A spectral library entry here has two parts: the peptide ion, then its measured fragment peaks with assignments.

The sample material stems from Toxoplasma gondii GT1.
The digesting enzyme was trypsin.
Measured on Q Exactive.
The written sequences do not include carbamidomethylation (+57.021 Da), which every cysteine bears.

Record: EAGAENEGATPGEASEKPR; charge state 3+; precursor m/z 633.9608
155.082	17	internal PG
173.093	16	a2+
175.119	9	y1+
183.077	11	b2-H2O+
188.103	10	?
201.088	9	b2+
210.686	20	?
210.711	22	?
212.104	9	?
216.099	10	internal EN-CO
244.093	11	internal EN
258.108	18	b3+
272.171	13	y2+
283.140	18	?
284.125	11	internal PGE
299.159	13	?
301.114	8	internal NEG
304.283	12	?
311.135	12	b4-H2O+
341.141	8	?
400.266	12	y3+
485.751	74	y9++
536.272	21	y10++
597.312	22	?
600.305	18	y12++
611.306	9	?
616.342	17	y5+
627.956	9	p-H2O+++
628.621	14	?
683.262	10	b7-H2O+
687.375	21	y6+
721.842	9	y14++
731.843	8	?
760.395	8	?
816.428	13	y7+
873.433	23	y8+
912.433	12	?
970.495	100	y9+
1071.536	11	y10+
1199.604	9	y12+
Assignment confidence: 99%

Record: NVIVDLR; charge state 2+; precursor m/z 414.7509
70.066	23	?
72.081	44	immonium V
74.061	5	?
84.045	5	?
84.081	9	?
86.097	100	immonium L/I
87.056	6	a1+
88.040	8	immonium D
102.056	5	?
110.072	8	?
120.081	19	?
127.087	5	?
129.102	13	?
136.076	5	?
141.102	8	?
143.118	10	?
147.113	7	?
157.133	8	?
158.092	4	y1-NH3+
169.097	9	?
175.119	20	y1+
185.165	5	?
186.124	64	a2+
187.145	9	?
197.128	7	?
199.180	10	?
214.119	16	b2+
215.140	4	?
244.166	8	?
267.116	6	?
288.203	64	y2+
359.240	5	?
403.230	8	y3+
487.309	8	?
502.298	15	y4+
543.360	4	?
600.335	5	?
603.335	6	?
614.402	10	?
615.384	32	y5+
Assignment confidence: 99%